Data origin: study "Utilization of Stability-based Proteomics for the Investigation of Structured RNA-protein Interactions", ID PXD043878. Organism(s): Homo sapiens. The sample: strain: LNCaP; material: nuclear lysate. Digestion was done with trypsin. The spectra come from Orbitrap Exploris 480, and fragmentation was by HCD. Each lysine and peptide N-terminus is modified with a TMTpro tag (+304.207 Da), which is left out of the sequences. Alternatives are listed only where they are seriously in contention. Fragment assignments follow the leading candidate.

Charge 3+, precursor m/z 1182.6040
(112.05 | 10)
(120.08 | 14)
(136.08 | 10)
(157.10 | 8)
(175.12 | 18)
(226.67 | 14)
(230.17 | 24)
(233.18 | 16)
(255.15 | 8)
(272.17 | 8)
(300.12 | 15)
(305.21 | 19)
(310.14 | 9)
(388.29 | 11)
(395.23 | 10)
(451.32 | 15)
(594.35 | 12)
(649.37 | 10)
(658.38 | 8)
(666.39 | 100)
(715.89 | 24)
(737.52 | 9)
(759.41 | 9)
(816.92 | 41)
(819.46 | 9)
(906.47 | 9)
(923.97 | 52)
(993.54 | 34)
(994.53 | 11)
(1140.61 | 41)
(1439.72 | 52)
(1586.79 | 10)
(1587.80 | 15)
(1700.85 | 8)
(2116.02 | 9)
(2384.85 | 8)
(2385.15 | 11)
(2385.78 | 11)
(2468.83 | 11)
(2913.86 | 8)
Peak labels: 175.12 = y1, 272.17 = y2, 666.39 = y6, 993.54 = y9, 1140.61 = y10, 1439.72 = y13, 1586.79 = y14, 2116.02 = y19, 737.52 = b1, 594.35 = b5(2+), 658.38 = b6(2+), 715.89 = b7(2+), 759.41 = b8(2+), 816.92 = b9(2+), 923.97 = b11(2+), 255.15 = y2-17, 649.37 = y6-17, 300.12 = internal PSD, 395.23 = internal PPSL, 120.08 = imm F, 305.21 = tag ion, 1587.80 = y14 isotope
Putative IDs:
1) KTSFDQDSDVDIFPSDFPTEPPSLPR, probability 99%
Calculated mass: 3544.7859 Da | Cleavages seen: 14 of 25 | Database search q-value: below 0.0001